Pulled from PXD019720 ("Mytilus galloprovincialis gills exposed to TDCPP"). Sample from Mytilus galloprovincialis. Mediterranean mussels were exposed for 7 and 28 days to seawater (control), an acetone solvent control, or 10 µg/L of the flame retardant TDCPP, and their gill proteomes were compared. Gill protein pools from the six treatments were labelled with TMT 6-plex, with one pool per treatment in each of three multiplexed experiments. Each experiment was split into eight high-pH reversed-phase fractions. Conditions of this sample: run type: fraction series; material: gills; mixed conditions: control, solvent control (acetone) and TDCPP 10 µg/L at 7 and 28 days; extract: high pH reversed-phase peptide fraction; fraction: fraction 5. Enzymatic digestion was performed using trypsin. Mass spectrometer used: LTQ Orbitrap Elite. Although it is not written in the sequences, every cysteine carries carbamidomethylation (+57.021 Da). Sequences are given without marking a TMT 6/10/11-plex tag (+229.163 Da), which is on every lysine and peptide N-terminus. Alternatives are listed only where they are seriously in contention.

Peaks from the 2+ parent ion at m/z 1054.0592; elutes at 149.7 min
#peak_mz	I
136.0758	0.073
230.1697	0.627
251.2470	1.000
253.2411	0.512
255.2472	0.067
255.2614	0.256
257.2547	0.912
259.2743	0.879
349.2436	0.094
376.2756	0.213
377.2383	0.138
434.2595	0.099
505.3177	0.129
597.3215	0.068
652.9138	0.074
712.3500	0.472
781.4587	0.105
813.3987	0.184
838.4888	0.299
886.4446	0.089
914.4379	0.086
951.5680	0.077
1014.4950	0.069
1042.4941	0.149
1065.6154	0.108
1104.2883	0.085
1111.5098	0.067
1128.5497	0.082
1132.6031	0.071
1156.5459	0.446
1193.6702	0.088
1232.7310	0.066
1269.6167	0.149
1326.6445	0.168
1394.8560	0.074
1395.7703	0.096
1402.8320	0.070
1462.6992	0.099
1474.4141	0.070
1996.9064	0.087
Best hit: FGYDTTQNIGYIEK
ID confidence: 0.99
Modified residues: only the fixed ones | Theoretical neutral mass: 2106.1039 Da | Mass error: -0.0 ppm | Explained intensity: 48% | Protein: Uncharacterized protein (MGAL_10B030373, A0A8B6DR16) | Position in protein: 1303-1316 | Organism: Mytilus galloprovincialis | Residues the ladder does not order: Y11-I12
Fragment annotation:
136.0758,Imm-Y
230.1697,whole tag
349.2436,a1
376.2756,y1
377.2383,b1
434.2595,b2
505.3177,y2
597.3215,b3
712.3500,b4
781.4587,y4
813.3987,b5
838.4888,y5
886.4446,a6
914.4379,b6
951.5680,y6
1042.4941,b7
1065.6154,y7
1128.5497,a8
1156.5459,b8
1193.6702,y8
1269.6167,b9
1326.6445,b10
1395.7703,y10